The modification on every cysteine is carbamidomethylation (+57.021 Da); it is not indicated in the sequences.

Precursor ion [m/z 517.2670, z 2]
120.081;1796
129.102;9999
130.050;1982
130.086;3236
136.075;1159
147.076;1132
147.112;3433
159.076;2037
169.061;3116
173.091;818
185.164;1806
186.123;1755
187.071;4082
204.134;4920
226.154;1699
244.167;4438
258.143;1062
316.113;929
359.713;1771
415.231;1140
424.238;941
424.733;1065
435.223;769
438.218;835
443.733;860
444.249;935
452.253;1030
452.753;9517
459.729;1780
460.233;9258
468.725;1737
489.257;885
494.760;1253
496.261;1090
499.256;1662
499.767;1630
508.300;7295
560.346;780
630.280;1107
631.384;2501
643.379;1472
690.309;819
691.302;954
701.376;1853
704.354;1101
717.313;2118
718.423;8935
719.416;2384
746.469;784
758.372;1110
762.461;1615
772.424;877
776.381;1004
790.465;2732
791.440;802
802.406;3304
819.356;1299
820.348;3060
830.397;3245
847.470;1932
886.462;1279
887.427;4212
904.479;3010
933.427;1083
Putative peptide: [+42.0106]-SGESARSLGK
Conf.: 99%
Next best: nothing close
Precursor error: -0.5 ppm; Matched intensity: 55%; Backbone bonds with an ion: 9 of 9; Precursor neutral mass: 1032.519 Da; Order taken from the database: none
Fragment ions: y1-H2O 129.10; b1 130.05; y1-NH3 130.09; y1 147.11; a2 159.08; b2-H2O 169.06; y2-H2O 186.12; b2 187.07; y2 204.13; internal SLG 258.14; b3 316.11; y7 2+ 359.71; y8-H2O 2+ 415.23; y8 2+ 424.24; y9-H2O 2+ 443.73; y9 2+ 452.75; y5 560.35; b6 630.28; y6 631.38; b7 717.31; y7 718.42; a8 802.41; b8 830.40; y8 847.47; y9-H2O 886.46; b9 887.43; y9 904.48

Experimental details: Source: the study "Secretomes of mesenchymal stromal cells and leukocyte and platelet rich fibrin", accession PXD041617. The biological source of the sample is Homo sapiens. The sample: material: L-PRF conditioned medium; extract: conditioned medium, 3 kDa ultrafiltration. Cleavage enzyme: trypsin. Measured on LTQ Orbitrap Elite (HCD).